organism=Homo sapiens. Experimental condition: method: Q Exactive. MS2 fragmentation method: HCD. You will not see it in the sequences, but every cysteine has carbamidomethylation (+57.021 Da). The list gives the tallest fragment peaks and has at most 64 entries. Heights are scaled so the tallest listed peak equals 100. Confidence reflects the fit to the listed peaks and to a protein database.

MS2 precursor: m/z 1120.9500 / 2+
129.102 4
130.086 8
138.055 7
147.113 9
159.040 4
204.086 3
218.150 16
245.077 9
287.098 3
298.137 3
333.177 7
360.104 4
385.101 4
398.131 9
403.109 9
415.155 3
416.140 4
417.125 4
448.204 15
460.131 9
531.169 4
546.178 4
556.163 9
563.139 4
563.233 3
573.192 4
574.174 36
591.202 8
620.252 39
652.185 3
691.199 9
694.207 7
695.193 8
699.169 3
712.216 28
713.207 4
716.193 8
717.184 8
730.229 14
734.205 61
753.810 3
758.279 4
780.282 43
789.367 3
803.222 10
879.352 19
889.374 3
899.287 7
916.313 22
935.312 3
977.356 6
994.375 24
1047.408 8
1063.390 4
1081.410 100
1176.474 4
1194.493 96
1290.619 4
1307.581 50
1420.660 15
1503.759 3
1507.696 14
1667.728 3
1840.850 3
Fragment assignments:
y(1)-H2O	129.102
y(1)-NH3	130.086
y(1)	147.113
b(1)	159.040
y(2)	218.150
int. ED	245.077
int. DGN	287.098
y(3)	333.177
b(3)-H2O	385.101
b(3)	403.109
int. EDGN	416.140
int. DDDA	417.125
y(4)	448.204
b(4)	460.131
a(5)	546.178
b(5)-H2O	556.163
y(5)	563.233
b(5)	574.174
y(6)	620.252
b(6)-H2O	716.193
b(6)-NH3	717.184
b(6)	734.205
y(7)	780.282
b(7)-H2O	803.222
y(8)	879.352
b(8)-H2O	916.313
y(9)-NH3	977.356
y(9)	994.375
b(9)	1047.408
y(10)-H2O	1063.390
y(10)	1081.410
y(11)-H2O	1176.474
y(11)	1194.493
y(12)	1307.581
y(13)	1420.660
y(14)	1507.696
y(15)	1667.728
Sequence: (carb)-DEDGNCSLIISDVCGDDDAK
Assignment confidence: 0.99
Modified residues: carbamylation on the N-terminus; Molecular formula: C86H137N25O41S2; Calculated mass: 2239.8845 Da; Error: +0.4 ppm; Bond coverage: 18 of 19; Taxon: Homo sapiens; Neutral mass: 2239.885 Da; Order taken from the database: E2-D3